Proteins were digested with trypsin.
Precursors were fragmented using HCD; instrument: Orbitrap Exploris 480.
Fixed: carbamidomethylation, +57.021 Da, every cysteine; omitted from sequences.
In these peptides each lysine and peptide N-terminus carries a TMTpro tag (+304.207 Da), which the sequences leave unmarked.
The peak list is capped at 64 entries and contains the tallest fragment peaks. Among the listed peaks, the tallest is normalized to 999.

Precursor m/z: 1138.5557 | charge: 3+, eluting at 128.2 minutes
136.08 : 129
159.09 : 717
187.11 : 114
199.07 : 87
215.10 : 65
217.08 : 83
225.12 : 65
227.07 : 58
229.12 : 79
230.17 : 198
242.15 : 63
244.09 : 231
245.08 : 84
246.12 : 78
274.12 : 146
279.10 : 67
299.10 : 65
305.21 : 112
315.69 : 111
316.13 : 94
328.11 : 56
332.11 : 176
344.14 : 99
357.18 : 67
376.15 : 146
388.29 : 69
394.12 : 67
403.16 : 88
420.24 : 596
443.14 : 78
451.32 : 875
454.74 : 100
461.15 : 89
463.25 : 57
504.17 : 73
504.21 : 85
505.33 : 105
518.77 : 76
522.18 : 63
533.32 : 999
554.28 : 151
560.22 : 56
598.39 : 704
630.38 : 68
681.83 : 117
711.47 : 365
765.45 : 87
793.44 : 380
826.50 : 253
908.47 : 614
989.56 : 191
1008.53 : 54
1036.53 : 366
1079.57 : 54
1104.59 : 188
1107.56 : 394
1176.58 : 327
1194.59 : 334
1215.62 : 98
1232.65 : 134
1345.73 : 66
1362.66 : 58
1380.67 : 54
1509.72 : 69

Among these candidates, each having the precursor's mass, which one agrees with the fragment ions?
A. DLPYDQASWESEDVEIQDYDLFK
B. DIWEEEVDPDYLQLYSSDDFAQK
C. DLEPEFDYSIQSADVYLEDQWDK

Option A: DLPYDQASWESEDVEIQDYDLFK.

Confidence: 99%
Annotation: [(136.08, "immonium Y"), (159.09, "immonium W"), (187.11, "int. DV-CO"), (199.07, "int. ES-H2O"), (215.10, "int. DV"), (217.08, "int. ES"), (227.07, "int. ED-H2O"), (229.12, "int. VE"), (242.15, "int. IQ"), (244.09, "int. DQ"), (245.08, "int. ED"), (246.12, "int. SW-CO"), (274.12, "int. SW"), (279.10, "int. YD"), (305.21, "tag ion"), (316.13, "int. WE"), (332.11, "int. SED"), (344.14, "int. EDV"), (357.18, "int. IQD"), (376.15, "int. PYD"), (394.12, "int. DYD"), (403.16, "int. SWE"), (420.24, "b1"), (451.32, "y1"), (461.15, "int. ESED"), (504.21, "int. PYDQ"), (505.33, "a2"), (522.18, "int. QDYD"), (533.32, "b2"), (598.39, "y2"), (630.38, "b3"), (711.47, "y3"), (765.45, "a4"), (793.44, "b4"), (826.50, "y4"), (908.47, "b5"), (989.56, "y5"), (1008.53, "a6"), (1036.53, "b6"), (1079.57, "a7"), (1104.59, "y6"), (1107.56, "b7"), (1176.58, "b8-H2O"), (1194.59, "b8"), (1215.62, "y7-NH3"), (1232.65, "y7"), (1345.73, "y8"), (1362.66, "b9-H2O"), (1380.67, "b9"), (1509.72, "b10")]